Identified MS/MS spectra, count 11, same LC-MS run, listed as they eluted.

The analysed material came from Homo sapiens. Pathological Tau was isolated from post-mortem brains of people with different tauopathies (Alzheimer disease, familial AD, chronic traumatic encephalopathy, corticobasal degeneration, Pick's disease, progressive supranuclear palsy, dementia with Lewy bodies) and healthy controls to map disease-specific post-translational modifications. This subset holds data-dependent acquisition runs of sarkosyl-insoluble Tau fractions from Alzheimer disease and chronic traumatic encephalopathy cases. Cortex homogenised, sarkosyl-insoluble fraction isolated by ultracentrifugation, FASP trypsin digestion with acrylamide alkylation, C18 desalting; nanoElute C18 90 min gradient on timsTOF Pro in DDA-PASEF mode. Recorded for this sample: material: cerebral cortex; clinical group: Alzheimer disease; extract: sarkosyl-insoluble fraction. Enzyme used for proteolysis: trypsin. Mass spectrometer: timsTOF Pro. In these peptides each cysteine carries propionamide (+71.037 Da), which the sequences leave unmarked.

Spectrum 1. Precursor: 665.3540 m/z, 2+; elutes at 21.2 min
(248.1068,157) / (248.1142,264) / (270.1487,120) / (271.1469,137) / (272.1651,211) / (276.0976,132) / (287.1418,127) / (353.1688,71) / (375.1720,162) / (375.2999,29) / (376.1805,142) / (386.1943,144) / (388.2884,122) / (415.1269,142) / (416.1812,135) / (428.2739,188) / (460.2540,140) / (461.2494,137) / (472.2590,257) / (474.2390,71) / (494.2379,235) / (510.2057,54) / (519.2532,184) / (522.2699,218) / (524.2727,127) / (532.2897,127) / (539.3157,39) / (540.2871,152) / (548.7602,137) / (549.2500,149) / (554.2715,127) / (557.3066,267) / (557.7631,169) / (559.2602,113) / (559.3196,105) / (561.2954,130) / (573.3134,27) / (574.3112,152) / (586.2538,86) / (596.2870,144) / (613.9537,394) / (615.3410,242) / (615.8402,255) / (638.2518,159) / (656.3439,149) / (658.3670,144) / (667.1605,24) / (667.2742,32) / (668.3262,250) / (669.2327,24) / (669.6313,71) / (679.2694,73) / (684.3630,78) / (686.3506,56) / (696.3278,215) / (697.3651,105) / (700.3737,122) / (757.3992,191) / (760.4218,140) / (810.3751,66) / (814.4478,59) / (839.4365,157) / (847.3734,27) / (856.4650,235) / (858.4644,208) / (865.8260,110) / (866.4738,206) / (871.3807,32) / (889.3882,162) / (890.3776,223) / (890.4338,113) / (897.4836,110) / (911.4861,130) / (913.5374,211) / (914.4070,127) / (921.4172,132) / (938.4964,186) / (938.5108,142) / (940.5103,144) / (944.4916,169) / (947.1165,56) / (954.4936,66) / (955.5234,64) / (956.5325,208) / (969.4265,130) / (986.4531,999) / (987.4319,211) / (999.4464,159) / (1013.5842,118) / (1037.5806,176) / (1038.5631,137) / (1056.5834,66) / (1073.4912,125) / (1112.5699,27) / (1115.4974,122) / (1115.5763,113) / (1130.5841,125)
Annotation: y3 428.2739; y4 557.3066; y5 686.3506; y6 757.3992; y7 856.4650; y8 955.5234; b2 276.0976; b3 375.1720; b4 474.2390; b5 573.3134; y4-17 540.2871; y7-17 839.4365; y8-17 938.5108; y9-17 1037.5806; a2 248.1068; precursor-18(2+) 656.3439
Best candidate: TCVVVAEERPR
Match probability: 99%
Also possible: -

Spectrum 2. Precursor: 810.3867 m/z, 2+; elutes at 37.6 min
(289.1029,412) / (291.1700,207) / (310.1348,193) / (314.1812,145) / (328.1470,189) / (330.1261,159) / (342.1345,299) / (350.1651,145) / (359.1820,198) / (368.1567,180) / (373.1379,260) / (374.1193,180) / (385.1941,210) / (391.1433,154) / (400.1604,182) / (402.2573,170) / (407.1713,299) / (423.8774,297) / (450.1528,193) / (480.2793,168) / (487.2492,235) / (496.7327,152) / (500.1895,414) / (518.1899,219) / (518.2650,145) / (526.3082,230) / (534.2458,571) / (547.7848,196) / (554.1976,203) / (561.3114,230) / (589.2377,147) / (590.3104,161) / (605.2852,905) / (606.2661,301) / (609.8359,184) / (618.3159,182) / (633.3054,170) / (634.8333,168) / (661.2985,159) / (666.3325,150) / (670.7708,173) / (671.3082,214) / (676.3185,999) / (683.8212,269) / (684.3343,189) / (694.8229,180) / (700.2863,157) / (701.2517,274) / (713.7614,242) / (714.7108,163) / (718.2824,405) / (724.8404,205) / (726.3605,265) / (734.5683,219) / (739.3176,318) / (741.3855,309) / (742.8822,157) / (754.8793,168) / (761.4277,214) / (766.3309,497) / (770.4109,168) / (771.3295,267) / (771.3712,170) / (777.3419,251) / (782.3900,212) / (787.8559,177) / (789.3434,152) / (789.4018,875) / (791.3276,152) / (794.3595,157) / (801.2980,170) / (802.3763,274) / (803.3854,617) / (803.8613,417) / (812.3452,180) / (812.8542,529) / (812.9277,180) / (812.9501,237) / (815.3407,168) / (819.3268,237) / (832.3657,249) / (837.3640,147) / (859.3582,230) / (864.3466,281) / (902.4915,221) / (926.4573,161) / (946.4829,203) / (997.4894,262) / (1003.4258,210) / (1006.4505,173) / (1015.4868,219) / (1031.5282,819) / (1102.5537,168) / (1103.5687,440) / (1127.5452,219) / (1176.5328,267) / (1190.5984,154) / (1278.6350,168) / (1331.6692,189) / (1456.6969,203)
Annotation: y4 534.2458; y5 605.2852; y6 676.3185; y7 789.4018; y8 902.4915; y9 1031.5282; y10 1102.5537; y12 1331.6692; y12(2+) 666.3325; b5 589.2377; b6 718.2824; b9 1015.4868; b4-18 500.1895; b6-17 701.2517
Best candidate: CNTQAELLAAGCQR
Match probability: 99%
Also possible: -

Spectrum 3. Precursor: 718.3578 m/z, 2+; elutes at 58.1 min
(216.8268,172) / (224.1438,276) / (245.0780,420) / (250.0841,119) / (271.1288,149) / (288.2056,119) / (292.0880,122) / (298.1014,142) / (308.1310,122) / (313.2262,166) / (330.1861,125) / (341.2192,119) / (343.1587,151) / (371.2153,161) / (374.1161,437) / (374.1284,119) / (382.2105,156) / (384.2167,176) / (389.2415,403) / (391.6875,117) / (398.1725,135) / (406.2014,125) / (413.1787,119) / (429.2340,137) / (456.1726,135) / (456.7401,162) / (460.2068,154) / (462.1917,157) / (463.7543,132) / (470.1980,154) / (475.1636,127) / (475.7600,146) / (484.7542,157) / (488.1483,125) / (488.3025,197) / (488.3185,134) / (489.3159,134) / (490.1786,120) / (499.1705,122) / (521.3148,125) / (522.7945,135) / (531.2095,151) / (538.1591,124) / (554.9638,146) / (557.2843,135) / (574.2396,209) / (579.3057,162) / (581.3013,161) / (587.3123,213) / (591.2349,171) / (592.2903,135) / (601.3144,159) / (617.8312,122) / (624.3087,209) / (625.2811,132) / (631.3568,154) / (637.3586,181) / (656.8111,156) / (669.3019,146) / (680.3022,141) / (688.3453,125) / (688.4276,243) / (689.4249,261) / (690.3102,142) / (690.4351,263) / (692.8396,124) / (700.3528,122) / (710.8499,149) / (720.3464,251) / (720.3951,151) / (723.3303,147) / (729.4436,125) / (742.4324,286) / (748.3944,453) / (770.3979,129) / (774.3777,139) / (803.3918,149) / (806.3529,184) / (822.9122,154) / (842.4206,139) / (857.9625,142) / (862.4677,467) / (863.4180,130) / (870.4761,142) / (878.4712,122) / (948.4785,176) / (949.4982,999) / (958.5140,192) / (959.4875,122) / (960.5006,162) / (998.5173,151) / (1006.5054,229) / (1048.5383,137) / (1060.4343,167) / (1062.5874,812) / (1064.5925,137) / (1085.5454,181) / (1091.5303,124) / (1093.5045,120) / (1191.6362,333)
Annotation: y3 389.2415; y4 488.3025; y6 688.4276; y7 862.4677; y8 949.4982; y9 1062.5874; y10 1191.6362; b2 245.0780; b3 374.1161; b5 574.2396; y9-18(2+) 522.7945; y10-18(2+) 587.3123; internal TVVE 429.2340
Best candidate: DEELSCTVVELK
Match probability: 99%
Also possible: -

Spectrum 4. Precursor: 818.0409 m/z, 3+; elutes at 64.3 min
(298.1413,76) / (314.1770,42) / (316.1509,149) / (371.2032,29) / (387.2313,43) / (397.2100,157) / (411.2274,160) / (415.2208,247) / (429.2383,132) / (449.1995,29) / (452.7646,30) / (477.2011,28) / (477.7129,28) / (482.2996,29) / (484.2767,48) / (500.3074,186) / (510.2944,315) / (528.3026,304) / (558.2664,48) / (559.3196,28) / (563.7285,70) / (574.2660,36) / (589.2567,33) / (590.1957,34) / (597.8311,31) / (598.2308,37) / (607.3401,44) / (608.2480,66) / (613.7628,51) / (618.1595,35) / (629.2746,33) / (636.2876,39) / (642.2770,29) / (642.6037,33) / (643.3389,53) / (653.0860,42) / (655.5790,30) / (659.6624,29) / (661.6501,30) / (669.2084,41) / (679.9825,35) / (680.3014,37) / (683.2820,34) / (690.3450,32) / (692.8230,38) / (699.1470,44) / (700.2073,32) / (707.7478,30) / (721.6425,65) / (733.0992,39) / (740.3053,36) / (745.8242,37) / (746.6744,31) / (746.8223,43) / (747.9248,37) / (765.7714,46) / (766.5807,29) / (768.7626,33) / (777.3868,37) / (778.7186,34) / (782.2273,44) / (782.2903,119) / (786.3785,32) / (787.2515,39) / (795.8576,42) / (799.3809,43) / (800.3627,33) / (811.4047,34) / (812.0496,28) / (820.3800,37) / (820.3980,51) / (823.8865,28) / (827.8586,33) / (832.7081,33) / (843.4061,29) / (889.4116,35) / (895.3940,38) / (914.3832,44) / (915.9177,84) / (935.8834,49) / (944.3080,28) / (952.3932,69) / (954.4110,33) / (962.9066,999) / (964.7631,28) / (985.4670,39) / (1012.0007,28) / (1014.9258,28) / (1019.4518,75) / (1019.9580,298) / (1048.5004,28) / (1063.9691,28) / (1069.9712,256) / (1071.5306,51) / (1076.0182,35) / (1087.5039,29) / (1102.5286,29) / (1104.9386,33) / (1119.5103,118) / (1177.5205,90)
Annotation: y5 608.2480; y6 782.2903; y8 952.3932; y9(2+) 563.7285; y13(2+) 745.8242; y16(2+) 914.3832; y17(2+) 962.9066; y18(2+) 1019.4518; y19(2+) 1069.9712; y20(2+) 1119.5103; y20(3+) 746.6744; b3 314.1770; b4 415.2208; b5 528.3026; y17-17(2+) 954.4110; y20-64(2+) 1087.5039; b4-18 397.2100; b5-18 510.2944; b6-18 607.3401; a5 500.3074; precursor-18(3+) 812.0496; internal DVT-18 298.1413; internal DVT 316.1509; internal DVTL 429.2383
Best candidate: VDVTLPSSYHGAVCGLCGNM[Oxidation]DR
Match probability: 90%
Also possible: -

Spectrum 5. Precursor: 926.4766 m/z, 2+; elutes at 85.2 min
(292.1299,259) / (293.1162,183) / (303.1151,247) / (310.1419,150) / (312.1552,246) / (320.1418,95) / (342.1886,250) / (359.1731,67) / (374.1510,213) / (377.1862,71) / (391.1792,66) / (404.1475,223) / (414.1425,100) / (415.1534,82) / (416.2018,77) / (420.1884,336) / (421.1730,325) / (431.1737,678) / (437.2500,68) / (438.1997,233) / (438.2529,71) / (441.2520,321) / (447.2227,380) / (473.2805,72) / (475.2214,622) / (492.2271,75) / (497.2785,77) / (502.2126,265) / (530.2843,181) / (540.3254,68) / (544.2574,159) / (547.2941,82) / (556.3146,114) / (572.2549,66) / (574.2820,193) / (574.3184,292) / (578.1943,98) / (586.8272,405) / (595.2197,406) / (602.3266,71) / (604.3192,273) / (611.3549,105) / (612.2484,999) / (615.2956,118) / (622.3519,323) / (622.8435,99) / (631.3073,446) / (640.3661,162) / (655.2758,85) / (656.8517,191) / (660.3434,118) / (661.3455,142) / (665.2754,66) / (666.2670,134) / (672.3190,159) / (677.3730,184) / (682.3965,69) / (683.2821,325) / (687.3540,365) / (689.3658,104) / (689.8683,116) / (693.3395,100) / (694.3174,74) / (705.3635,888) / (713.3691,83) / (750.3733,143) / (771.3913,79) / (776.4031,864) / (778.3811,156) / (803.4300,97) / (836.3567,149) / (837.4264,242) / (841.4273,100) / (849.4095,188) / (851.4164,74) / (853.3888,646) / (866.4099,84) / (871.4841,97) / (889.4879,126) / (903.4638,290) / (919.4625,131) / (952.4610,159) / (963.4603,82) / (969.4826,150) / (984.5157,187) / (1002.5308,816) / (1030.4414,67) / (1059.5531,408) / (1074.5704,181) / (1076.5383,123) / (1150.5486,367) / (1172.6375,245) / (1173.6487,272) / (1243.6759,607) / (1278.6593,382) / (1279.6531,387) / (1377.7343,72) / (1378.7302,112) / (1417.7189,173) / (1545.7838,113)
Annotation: y5 604.3192; y6 705.3635; y10 1059.5531; y10(2+) 530.2843; y11 1172.6375; y11(2+) 586.8272; b4 438.1997; y6-18 687.3540; y8-18 841.4273; b4-18 420.1884; b4-17 421.1730; y11 13C 1173.6487
Best candidate: [Gln->pyro-Glu]-QQTPIELSLPGTVMAQR
Match probability: 90%
Also possible: -

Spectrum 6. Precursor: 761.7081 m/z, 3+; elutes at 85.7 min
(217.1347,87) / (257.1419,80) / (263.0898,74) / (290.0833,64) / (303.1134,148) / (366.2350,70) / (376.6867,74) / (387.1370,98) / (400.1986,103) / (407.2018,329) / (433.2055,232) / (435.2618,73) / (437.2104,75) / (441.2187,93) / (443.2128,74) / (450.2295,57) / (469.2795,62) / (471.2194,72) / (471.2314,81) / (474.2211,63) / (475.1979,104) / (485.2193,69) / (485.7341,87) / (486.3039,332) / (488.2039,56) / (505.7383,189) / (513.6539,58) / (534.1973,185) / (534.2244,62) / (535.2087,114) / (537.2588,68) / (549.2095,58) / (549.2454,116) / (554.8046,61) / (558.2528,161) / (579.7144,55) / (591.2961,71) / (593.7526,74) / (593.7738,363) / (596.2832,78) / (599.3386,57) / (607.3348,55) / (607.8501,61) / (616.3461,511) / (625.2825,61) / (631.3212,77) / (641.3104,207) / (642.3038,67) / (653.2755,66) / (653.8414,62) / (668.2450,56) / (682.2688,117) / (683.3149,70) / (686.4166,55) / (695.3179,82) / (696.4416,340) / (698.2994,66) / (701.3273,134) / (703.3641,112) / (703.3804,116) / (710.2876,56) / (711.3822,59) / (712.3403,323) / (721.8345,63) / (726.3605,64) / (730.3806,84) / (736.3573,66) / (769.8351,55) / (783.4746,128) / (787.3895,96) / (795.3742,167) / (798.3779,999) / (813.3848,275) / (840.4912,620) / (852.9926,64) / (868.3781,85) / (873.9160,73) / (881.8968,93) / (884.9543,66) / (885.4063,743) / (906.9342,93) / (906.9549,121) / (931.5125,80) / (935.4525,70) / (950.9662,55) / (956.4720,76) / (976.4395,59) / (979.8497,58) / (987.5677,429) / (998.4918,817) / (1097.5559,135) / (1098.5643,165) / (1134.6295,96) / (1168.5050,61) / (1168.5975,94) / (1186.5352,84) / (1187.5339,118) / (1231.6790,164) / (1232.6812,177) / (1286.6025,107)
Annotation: y5 701.3273; y6 798.3779; y7 885.4063; y7(2+) 443.2128; y8 998.4918; y9 1097.5559; y10 1168.5975; b6 641.3104; b7 712.3403; b8 813.3848; b11 1186.5352; y4-18 596.2832; y5-18 683.3149; y7-17 868.3781; y16-17(2+) 935.4525; b7-17 695.3179; b8-18 795.3742; b11-18 1168.5050; internal ATCQ 475.1979; y9 13C 1098.5643; b11 13C 1187.5339
Best candidate: NPQGPFATCQAVLSPSEYFR
Match probability: 90%
Also possible: -

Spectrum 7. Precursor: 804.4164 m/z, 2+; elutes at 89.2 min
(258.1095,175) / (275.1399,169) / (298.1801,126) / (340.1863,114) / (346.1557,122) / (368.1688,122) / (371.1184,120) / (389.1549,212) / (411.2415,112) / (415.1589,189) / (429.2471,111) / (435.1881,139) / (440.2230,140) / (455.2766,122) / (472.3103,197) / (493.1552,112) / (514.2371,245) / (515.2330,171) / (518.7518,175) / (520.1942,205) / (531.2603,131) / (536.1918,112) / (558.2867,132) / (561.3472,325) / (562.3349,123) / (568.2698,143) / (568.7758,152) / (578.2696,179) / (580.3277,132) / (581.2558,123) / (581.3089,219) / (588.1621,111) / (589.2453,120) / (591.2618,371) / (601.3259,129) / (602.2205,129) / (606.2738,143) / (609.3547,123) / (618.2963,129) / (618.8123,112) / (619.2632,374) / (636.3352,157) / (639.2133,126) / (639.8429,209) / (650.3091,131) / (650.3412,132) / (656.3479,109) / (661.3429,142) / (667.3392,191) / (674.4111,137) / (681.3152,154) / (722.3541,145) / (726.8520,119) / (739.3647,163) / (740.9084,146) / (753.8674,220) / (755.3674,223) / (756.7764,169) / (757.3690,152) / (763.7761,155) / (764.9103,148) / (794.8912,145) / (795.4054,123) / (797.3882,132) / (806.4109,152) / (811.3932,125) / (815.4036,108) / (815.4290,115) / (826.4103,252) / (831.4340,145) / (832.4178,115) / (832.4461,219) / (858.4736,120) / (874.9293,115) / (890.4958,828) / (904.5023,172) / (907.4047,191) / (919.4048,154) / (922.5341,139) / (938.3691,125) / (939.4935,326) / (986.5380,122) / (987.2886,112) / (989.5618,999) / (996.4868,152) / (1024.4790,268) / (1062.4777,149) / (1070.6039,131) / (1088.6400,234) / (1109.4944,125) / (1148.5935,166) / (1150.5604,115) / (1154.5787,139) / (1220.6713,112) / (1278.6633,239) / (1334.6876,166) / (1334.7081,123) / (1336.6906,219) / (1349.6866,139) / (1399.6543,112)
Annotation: y5 561.3472; y6 674.4111; y8 890.4958; y9 989.5618; y10 1088.6400; y12 1334.7081; b3 389.1549; b4 520.1942; b5 619.2632; y10-18 1070.6039; y11-18(2+) 601.3259; precursor-18(2+) 795.4054
Best candidate: CVDMVVSELTATIR
Match probability: 90%
Also possible: -

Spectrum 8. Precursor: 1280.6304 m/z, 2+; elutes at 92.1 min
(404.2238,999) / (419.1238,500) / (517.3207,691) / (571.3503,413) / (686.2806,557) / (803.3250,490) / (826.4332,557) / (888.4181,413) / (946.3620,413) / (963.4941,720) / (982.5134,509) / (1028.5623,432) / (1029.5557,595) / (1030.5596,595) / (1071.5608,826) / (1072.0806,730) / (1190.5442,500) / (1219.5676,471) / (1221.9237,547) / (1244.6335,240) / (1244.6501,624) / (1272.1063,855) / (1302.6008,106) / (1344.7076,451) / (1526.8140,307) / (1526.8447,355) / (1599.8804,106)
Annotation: y3 404.2238; y4 517.3207; y10 1028.5623; y16 1526.8447; y22(2+) 1071.5608; b3 419.1238; b6 686.2806; b8-17 946.3620; precursor-17(2+) 1272.1063
Best candidate: EDCPGLNYAALVSGAGPSQAALWAK
Match probability: 90%
Also possible: -

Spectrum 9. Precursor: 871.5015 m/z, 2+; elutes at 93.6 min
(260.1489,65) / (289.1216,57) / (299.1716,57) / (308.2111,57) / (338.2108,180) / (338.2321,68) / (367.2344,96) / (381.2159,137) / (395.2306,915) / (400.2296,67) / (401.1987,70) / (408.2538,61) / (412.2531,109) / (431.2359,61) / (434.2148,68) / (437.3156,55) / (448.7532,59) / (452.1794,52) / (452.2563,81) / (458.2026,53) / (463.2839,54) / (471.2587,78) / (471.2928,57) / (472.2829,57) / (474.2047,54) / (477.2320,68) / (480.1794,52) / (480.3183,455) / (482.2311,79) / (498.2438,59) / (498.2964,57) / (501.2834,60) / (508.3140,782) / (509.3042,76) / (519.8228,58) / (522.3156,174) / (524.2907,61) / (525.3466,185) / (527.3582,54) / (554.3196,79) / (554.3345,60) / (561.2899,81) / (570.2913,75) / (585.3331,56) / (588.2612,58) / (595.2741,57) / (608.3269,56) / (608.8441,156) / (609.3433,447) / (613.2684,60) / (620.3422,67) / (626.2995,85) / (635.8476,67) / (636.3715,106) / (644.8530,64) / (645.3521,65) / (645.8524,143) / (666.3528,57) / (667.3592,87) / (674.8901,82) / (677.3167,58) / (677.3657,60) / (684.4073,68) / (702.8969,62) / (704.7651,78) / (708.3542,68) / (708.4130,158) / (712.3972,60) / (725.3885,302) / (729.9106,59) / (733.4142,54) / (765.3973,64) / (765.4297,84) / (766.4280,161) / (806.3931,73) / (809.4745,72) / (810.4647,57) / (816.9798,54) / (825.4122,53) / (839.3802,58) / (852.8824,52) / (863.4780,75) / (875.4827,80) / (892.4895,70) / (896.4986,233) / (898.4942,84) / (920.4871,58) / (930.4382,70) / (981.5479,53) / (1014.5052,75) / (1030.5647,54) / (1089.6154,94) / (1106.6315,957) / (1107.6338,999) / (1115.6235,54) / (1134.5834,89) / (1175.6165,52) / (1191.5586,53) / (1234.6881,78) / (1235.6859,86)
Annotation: y4 522.3156; y5 609.3433; y6 708.4130; y7 809.4745; y8 896.4986; y8(2+) 448.7532; y10 1106.6315; y11 1234.6881; y13(2+) 702.8969; b3 338.2108; b4 395.2306; b5 508.3140; b6 636.3715; b7 733.4142; y10-17 1089.6154; y11-18(2+) 608.8441; a4 367.2344; a5 480.3183; internal GLQ 299.1716; internal LGLQ 412.2531; internal PISTV 498.2964; y10 13C 1107.6338; y11 13C 1235.6859
Best candidate: [Gln->pyro-Glu]-QLLGLQPISTVSPLHR
Match probability: 99%
Also possible: -

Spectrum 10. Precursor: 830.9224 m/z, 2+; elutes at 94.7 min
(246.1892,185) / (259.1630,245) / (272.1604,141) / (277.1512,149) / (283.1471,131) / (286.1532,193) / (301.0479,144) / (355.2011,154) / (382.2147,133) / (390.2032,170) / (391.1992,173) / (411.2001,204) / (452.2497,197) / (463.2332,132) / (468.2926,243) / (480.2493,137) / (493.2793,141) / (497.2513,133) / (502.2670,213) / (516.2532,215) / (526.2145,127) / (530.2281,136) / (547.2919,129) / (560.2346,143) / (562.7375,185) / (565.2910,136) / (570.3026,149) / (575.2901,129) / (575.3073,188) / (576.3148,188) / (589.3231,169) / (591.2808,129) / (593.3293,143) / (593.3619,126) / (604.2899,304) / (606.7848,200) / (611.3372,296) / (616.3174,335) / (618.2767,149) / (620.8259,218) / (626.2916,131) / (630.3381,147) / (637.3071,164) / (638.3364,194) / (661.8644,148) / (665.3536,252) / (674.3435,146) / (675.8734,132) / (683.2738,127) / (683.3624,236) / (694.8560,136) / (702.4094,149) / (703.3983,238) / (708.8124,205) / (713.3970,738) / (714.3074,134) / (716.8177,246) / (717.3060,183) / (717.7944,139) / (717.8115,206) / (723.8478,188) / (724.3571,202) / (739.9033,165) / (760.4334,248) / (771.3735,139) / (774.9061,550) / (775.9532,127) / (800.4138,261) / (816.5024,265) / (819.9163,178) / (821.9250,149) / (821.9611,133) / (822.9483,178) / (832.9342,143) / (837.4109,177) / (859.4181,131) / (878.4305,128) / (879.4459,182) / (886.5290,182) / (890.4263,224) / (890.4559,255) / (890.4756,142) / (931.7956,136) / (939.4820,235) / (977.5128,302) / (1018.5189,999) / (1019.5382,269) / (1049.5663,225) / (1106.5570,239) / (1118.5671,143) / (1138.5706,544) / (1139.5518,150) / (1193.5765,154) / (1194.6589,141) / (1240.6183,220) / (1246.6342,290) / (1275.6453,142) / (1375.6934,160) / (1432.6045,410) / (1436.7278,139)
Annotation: y5 575.3073; y8 890.4559; y9 1018.5189; y11 1246.6342; y12 1375.6934; b2 286.1532; b4 530.2281; b6 771.3735; precursor-18(2+) 821.9250
Best candidate: WVEDIQMAIDLAEK
Match probability: 90%
Also possible: -

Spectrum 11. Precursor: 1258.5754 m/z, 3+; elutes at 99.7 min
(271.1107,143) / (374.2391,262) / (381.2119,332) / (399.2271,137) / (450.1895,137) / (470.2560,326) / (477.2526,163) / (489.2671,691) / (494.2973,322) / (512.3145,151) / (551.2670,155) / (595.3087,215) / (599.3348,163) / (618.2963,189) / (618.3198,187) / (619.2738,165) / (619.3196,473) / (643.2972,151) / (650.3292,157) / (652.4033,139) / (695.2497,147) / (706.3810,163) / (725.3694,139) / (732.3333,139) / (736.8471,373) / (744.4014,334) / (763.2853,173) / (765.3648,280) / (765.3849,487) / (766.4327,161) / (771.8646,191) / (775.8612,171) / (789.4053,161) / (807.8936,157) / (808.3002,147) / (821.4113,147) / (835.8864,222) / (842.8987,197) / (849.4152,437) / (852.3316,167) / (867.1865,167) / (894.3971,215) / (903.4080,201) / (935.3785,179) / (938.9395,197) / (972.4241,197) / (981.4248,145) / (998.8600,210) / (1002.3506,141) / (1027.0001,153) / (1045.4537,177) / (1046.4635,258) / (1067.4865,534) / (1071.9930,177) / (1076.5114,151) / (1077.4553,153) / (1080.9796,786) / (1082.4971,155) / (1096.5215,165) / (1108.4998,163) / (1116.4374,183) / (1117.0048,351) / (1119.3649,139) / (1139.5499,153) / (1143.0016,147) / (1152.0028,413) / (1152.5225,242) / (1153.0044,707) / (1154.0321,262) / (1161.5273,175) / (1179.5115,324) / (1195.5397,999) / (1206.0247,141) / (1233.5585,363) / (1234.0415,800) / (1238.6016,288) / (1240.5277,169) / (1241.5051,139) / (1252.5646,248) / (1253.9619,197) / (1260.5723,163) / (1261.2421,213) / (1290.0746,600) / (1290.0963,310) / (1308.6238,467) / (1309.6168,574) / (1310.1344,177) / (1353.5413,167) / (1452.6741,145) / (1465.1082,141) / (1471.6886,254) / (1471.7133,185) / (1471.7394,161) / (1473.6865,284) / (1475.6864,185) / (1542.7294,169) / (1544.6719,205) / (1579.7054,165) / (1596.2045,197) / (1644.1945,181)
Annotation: y3 374.2391; y4 489.2671; y5 618.3198; y6 765.3849; y8 1067.4865; y9 1195.5397; y10 1308.6238; y11 1471.6886; y12 1542.7294; y12(2+) 771.8646; y14(2+) 842.8987; y26(2+) 1544.6719; b4 399.2271; b5 512.3145; b7 849.4152; b11 1309.6168; y19-18(2+) 1152.0028; y19-17(2+) 1152.5225; b4-18 381.2119; b5-18 494.2973; precursor-18(3+) 1252.5646
Best candidate: SPLTICYPEYAGSNTYEEAAAYIQCQFEDLNK
Match probability: 90%
Also possible: -